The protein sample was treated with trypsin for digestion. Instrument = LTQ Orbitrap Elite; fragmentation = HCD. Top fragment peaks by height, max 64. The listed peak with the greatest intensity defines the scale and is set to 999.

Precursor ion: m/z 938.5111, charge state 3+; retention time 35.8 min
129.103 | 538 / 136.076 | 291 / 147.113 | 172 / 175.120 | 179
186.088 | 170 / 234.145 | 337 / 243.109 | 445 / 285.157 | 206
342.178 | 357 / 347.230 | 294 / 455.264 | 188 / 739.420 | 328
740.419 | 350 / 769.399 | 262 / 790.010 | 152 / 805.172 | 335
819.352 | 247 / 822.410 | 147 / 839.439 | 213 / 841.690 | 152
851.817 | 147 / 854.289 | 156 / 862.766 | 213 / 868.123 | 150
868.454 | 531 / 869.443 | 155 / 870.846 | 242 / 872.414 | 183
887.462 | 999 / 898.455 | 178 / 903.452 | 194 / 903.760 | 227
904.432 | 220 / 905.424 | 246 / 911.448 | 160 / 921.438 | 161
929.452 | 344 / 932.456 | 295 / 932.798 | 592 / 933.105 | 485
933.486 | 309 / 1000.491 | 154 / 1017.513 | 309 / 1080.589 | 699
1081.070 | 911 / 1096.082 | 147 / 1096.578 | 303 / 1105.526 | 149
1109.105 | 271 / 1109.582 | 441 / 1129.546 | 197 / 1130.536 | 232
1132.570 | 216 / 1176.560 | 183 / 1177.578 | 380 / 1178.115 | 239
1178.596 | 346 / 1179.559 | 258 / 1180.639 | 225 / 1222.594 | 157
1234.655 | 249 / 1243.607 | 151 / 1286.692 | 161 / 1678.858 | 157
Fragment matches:
  147.113 y1 +K
  234.145 y2 +S
  347.230 y3 +L
  839.439 y14(2+)
  243.109 b2 +(+57.02)-GQ
  342.178 b3 +V
  455.264 b4 +L
  1096.082 b20(2+)
  129.103 y1-18
  136.076 Imm-Y
  1096.578 b20(2+)+i
Candidate peptides:
1) (+57.02)-GQVLAKPGSIKPHTQFESEVYILSK (35%)